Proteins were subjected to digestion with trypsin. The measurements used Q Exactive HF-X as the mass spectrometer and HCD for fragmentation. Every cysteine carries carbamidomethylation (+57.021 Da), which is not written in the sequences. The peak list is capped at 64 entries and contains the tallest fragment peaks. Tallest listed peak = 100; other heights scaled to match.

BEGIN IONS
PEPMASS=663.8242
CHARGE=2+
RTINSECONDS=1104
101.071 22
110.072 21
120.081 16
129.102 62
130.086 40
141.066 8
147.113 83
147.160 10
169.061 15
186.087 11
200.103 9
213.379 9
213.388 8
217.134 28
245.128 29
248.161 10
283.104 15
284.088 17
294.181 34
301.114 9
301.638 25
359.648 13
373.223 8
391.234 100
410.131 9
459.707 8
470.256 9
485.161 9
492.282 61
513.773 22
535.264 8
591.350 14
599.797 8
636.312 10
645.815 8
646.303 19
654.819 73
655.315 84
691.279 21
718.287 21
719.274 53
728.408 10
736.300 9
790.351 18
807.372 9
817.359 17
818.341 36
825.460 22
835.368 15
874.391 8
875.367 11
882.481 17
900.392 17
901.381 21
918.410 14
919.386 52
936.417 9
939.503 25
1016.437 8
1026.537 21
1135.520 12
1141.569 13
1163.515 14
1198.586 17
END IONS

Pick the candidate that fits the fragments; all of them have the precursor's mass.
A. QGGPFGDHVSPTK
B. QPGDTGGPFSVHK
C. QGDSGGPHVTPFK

QGDSGGPHVTPFK, option C.

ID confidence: almost certain, 99%
Labelled peaks: [(101.071, "a1"), (110.072, "immonium H"), (120.081, "immonium F"), (129.102, "y1-H2O"), (130.086, "y1-NH3"), (147.113, "y1"), (169.061, "b2-NH3"), (186.087, "b2"), (217.134, "internal-PF-CO"), (245.128, "internal-PF"), (283.104, "b3-H2O"), (284.088, "b3-NH3"), (294.181, "y2"), (301.114, "b3"), (359.648, "b8-H2O²⁺"), (373.223, "y3-H2O"), (391.234, "y3"), (459.707, "b10-H2O²⁺"), (470.256, "y9²⁺"), (485.161, "b6-NH3"), (492.282, "y4"), (513.773, "y10²⁺"), (591.350, "y5"), (599.797, "y12²⁺"), (654.819, "p-H2O²⁺"), (655.315, "p-NH3²⁺"), (718.287, "b8-H2O"), (719.274, "b8-NH3"), (728.408, "y6"), (736.300, "b8"), (807.372, "a9"), (817.359, "b9-H2O"), (818.341, "b9-NH3"), (825.460, "y7"), (835.368, "b9"), (882.481, "y8"), (918.410, "b10-H2O"), (919.386, "b10-NH3"), (936.417, "b10"), (939.503, "y9"), (1016.437, "b11-NH3"), (1026.537, "y10"), (1141.569, "y11"), (1163.515, "b12-NH3"), (1198.586, "y12")]